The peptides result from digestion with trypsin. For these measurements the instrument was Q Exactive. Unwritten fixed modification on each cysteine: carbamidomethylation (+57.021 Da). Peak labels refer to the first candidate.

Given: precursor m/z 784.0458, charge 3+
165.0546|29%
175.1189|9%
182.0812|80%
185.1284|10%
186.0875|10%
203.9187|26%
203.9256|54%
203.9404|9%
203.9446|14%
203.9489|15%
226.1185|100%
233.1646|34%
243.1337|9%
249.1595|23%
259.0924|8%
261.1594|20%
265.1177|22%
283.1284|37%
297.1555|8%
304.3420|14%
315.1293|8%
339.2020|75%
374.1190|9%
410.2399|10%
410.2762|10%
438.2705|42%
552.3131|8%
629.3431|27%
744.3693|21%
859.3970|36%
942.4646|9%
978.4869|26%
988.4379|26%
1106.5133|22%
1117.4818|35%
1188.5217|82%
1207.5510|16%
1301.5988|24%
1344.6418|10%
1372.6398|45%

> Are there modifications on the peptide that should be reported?
The answer is no.

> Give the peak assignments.
182.0812 (y1 +Y), 283.1284 (y2 +T), 978.4869 (y9), 629.3431 (b5), 744.3693 (b6 +D), 859.3970 (b7 +D), 988.4379 (b8 +E), 1117.4818 (b9 +E), 1188.5217 (b10 +A), 1301.5988 (b11 +L), 1372.6398 (b12 +A), 265.1177 (y2-H2O), 1344.6418 (a12), 185.1284 (int. AL), 226.1185 (int. PQ), 243.1337 (int. EL), 259.0924 (int. EE), 297.1555 (int. APQ), 339.2020 (int. PQI), 374.1190 (int. DEE), 410.2399 (int. LAPQ), 438.2705 (int. PQIV), 552.3131 (int. PQIVN)

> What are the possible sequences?
MRELVDDEEALAPQIVNGSTY
Posterior probability: 99%
Next best: none found

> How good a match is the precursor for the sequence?
Expected m/z 784.0459; deviation -0.1 ppm.

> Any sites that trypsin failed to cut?
1 (after R2).

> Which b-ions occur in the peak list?
b5, b6, b7, b8, b9, b10, b11 and b12.

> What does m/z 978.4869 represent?
The identity of the m/z 978.4869 peak is y9: the last 9 residues (PQIVNGSTY), charge 1+.